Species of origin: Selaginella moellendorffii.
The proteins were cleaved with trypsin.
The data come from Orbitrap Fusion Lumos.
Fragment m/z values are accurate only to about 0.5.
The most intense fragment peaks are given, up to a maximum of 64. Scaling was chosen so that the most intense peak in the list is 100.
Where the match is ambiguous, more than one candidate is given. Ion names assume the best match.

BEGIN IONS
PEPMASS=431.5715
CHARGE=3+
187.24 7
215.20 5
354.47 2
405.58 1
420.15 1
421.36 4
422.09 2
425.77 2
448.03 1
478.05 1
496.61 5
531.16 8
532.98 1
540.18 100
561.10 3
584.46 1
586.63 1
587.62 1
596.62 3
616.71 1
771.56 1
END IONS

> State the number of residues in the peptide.
11 amino acid residues.

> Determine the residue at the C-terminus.
K = lysine.

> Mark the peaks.
187.24 [a2]; 215.20 [b2]; 425.77 [p-18^3]; 496.61 [y8^2]; 540.18 [y9^2]; 596.62 [y10^2]

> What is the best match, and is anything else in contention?
TLSPWHDVPLK
Certainty: near certain